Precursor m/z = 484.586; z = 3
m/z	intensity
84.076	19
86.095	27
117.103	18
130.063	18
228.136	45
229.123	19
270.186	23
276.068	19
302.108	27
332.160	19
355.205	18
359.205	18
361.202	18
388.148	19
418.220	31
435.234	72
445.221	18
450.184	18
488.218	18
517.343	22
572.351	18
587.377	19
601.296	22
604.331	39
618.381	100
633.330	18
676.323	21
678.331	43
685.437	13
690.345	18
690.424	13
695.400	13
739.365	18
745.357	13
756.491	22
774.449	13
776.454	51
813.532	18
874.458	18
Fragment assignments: 517.34 y5, 618.38 y6 +T, 776.45 y8 +SA, 228.14 b2 +VQ, 874.46 y9-NH3, 86.10 imm L/I
Putative peptide: VQFWDSATGTLVK, probability 0.90
Formula: C67H102N16O20 | Theoretical neutral mass: 1450.7456 Da | Share of listed intensity explained: 27% | Bonds covered: 4 of 12 | Source protein: U3 small nucleolar RNA-associated protein 4 homolog (UTP4, Q969X6) | Location: 218-230 | Measured neutral mass: 1450.736 Da | Order not fixed by the main ion series: V1-Q2, F3-D5, S6-A7, G9-K13

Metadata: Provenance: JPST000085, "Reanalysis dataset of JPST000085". The specimen is from Homo sapiens. Enzymatic digestion was performed using trypsin. Instrument of acquisition: TripleTOF 5600.